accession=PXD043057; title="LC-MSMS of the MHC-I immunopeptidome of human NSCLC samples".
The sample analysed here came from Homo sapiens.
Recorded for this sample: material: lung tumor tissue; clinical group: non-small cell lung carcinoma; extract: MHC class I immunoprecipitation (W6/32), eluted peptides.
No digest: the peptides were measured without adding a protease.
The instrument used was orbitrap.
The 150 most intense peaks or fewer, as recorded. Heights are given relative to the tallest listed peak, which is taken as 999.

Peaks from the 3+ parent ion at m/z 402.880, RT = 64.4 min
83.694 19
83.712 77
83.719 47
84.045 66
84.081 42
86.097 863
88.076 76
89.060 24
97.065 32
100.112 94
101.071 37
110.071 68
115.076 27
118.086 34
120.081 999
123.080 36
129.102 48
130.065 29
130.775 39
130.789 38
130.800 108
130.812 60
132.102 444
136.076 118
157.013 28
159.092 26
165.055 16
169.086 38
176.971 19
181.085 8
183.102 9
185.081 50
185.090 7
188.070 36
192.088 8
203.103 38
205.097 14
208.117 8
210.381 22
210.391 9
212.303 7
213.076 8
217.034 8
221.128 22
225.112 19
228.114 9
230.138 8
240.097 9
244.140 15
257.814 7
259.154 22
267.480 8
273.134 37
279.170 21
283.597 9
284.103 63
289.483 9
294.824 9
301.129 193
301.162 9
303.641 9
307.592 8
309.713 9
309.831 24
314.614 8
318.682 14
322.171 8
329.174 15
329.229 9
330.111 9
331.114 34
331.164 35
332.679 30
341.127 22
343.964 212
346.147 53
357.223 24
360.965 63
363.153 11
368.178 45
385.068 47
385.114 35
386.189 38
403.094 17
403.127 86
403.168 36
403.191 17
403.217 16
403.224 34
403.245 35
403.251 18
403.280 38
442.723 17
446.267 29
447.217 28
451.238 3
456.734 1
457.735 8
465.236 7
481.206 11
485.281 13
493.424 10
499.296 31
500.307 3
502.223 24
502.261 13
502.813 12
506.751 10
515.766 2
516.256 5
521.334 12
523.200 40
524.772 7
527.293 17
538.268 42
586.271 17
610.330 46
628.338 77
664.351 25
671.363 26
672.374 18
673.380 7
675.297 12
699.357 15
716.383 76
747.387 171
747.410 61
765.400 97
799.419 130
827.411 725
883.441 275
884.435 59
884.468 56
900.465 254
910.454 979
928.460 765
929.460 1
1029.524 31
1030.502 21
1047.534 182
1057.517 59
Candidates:
#1 YHERLQTFL - near certain, 99%
Modified residues: none
Theoretical neutral mass: 1205.6193 Da
Bond coverage: 6 of 8
Observed mass: 1205.618 Da
Order not fixed by the main ion series: Y1-H2, E3-R4
Fragment matches: 120.081: immonium F, 910.454: b_7-18, 86.097: immonium L/I, 928.460: b_7, 827.411: b_6, 132.102: y_1, 900.465: a_7, 301.129: b_2, 799.419: a_6, 136.076: immonium Y, 110.071: immonium H, 84.045: immonium E-18, 1057.517: b_8-18, 538.268: b_8^2, 101.071: immonium Q, 273.134: a_2, 499.296: int. RLQT, 671.363: a_5, 279.170: y_2, 586.271: b_4, 527.293: int. ERLQ, 699.357: b_5, 929.460: b_7 iso1